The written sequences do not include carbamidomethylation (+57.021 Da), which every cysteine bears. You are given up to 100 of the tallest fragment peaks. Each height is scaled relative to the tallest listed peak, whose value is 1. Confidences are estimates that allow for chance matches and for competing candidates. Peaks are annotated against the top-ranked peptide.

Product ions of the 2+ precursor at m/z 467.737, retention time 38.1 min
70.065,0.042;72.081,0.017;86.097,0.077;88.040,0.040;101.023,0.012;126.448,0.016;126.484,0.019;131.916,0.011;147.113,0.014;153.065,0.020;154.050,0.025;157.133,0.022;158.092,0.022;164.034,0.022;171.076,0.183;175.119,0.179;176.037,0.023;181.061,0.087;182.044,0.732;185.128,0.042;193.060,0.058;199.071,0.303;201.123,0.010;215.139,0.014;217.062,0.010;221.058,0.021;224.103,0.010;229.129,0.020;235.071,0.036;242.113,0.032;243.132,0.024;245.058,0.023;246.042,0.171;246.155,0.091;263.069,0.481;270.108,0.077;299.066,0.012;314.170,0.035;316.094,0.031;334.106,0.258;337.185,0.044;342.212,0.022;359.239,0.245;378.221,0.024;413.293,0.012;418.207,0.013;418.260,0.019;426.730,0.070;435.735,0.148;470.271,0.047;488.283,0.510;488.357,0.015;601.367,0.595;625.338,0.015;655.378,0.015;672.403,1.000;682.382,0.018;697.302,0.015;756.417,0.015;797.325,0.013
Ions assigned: 86.097 (immonium L/I), 88.040 (a1), 157.133 (AL-CO internal), 158.092 (y1-NH3), 175.119 (y1), 185.128 (AL internal), 199.071 (b2-CH4SO), 215.139 (LE-CO internal), 229.129 (y2-NH3), 243.132 (LE internal), 245.058 (b2-H2O), 246.155 (y2), 263.069 (b2), 270.108 (b3-CH4SO), 314.170 (ALE internal), 316.094 (b3-H2O), 334.106 (b3), 342.212 (y3-NH3), 359.239 (y3), 435.735 (p-CH4SO 2+), 470.271 (y4-H2O), 488.283 (y4), 601.367 (y5), 655.378 (y6-NH3), 672.403 (y6)
Interpretation: DM(+15.99)ALELAR
How sure: very high, 99%
Modified residues: oxidation on M2; Formula: C38H67N11O14S; Calculated monoisotopic mass: 933.4590 Da; Intensity explained: 70%; Backbone bonds with an ion: 6 of 7; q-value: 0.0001; Source protein: Putative trihydroxynaphthalene reductase (tih, A7DWM6); Residues: 44-51; Taxon: Sordaria macrospora; Measured neutral mass: 933.459 Da

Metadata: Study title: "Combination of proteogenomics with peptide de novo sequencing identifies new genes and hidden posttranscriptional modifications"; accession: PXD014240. Sample organism: Sordaria macrospora. The sample: strain: R19027 (wild type); genotype: wild type; genome: PRJNA391581; material: mycelium; time: 7 days; medium: BMM liquid medium; method: trypsin digestion, pH 8. Enzyme used for proteolysis: trypsin.